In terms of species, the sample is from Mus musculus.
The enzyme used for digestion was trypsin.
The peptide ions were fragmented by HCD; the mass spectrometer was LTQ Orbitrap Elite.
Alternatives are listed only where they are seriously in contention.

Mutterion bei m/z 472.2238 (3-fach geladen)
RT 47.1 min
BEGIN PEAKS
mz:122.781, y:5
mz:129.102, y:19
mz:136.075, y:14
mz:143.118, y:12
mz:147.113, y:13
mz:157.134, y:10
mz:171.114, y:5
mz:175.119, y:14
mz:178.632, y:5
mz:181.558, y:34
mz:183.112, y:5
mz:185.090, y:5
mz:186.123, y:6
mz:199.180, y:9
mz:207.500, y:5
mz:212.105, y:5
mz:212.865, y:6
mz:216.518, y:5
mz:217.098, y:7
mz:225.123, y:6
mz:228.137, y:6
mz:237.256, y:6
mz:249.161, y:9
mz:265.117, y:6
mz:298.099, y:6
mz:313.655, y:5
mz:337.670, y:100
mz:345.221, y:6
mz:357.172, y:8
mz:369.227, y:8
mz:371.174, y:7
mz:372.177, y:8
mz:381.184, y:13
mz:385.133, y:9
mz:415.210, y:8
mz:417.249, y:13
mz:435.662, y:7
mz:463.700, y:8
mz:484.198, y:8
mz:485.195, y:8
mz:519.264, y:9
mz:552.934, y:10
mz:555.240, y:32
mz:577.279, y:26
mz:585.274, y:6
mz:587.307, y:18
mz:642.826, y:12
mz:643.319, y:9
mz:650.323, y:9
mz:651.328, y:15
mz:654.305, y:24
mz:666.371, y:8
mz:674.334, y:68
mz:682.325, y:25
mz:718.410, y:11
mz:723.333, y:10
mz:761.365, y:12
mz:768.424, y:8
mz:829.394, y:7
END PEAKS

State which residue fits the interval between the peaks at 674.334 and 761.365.
Gap of 87.031 observed, consistent with residue mass 87.032 for serine (S).

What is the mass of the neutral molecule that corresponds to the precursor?
A neutral mass of 1413.650 Da follows from (m/z − 1.00728) × 3.

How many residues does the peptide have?
Length: 12 residues.

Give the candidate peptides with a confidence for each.
C[Carbamidomethyl]HSVAVSPC[Carbamidomethyl]IER
How sure: 0.99

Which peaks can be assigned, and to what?
- y5^2+, 337.670
- y5, 674.334
- b5, 555.240
- y4, 577.279
- b6, 654.305
- y1, 175.119
- y6^2+, 381.184
- y3, 417.249
- y6, 761.365
- int(VA-CO), 143.118
- b7-H2O, 723.333
- b3, 385.133
- b4, 484.198
- y6-H2O^2+, 372.177
- b7^2+, 371.174
- b2, 298.099
- int(VA), 171.114